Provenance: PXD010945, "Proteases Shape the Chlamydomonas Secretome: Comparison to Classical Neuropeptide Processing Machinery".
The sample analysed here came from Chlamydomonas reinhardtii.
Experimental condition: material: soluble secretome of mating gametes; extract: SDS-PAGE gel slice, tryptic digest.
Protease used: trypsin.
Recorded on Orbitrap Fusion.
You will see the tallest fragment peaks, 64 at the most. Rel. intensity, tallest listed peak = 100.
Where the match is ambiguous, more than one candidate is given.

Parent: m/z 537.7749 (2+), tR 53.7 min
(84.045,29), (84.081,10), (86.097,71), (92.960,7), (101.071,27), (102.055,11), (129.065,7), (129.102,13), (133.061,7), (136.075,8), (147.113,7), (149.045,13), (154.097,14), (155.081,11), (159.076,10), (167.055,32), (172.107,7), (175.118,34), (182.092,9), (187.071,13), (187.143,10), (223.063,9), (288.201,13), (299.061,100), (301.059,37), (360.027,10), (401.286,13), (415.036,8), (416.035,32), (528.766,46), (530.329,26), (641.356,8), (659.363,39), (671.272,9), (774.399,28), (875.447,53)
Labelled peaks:
84.045 → imm E-H2O
86.097 → imm L/I
101.071 → a1
102.055 → imm E
172.107 → a2
175.118 → y1
182.092 → b2-H2O
288.201 → y2
401.286 → y3
528.766 → precursor-H2O^2+
530.329 → y4
641.356 → y5-H2O
774.399 → y6
875.447 → y7
Likeliest peptide: QATDEELLR
Est. probability: 99%
Close rivals: nothing close
Theoretical neutral mass: 1073.5353 Da | Error: -0.1 ppm | Bonds covered: 6 of 8